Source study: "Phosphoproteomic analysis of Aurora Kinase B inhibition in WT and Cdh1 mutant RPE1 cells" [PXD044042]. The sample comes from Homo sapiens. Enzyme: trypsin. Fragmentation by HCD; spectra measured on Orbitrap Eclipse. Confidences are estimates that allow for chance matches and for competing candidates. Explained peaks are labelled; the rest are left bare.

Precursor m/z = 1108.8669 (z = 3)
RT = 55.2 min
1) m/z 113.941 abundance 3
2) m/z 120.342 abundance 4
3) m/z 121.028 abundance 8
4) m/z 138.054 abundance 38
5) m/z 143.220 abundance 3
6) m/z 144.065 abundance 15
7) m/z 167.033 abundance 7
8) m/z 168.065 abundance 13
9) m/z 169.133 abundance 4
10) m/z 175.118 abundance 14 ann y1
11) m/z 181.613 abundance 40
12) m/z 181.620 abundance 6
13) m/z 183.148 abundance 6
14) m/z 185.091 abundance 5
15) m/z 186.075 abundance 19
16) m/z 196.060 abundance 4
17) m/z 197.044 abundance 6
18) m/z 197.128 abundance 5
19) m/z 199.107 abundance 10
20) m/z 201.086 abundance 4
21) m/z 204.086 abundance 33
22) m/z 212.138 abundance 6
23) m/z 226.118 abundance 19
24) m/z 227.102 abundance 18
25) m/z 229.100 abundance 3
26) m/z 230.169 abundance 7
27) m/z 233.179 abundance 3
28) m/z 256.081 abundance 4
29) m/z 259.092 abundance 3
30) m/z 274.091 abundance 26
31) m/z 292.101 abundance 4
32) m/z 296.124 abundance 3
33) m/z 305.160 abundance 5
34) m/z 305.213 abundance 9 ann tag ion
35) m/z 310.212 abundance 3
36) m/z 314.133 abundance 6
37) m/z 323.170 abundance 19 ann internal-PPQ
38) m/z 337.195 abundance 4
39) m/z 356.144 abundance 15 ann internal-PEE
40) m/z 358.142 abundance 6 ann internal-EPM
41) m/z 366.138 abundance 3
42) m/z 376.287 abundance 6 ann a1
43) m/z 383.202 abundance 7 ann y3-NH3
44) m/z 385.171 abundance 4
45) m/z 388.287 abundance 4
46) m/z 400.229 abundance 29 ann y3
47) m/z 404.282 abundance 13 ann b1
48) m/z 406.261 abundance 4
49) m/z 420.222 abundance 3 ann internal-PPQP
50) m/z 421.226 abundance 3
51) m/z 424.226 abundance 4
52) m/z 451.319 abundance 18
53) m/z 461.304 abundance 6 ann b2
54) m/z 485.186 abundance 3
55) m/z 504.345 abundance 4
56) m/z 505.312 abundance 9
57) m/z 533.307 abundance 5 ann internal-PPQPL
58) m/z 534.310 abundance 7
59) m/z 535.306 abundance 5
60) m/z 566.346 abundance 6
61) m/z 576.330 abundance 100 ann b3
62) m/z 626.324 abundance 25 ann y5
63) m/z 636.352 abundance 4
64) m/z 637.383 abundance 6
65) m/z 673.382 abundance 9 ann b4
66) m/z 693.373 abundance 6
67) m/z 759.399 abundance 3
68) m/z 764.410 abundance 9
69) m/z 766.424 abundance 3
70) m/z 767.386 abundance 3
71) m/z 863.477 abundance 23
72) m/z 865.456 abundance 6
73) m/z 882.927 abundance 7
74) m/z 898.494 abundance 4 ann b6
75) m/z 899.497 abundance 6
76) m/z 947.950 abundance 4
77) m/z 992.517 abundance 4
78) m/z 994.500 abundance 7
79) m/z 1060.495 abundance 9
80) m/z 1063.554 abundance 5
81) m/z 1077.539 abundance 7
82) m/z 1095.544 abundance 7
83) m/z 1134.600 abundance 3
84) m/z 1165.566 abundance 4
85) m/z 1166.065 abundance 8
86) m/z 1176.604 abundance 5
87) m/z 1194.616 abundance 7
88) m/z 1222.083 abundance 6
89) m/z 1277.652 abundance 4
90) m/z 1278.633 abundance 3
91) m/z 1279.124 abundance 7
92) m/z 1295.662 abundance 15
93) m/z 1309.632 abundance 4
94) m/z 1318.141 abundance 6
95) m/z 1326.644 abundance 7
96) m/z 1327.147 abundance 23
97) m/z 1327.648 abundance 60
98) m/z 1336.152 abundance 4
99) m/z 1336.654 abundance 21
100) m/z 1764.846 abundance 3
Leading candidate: (tmtpro)-VGDPPQPLPEEPMEVQGAERAS(ph)PEPQR (confidence 0.90)
Mods: a TMTpro tag on the N-terminus and phosphorylation on S22
Calculated monoisotopic mass: 3323.5818 Da
Precursor error: -0.9 ppm
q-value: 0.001
Protein: Large proline-rich protein BAG6 (BAG6, P46379)
Protein's organism: Homo sapiens
Observed mass: 3323.579 Da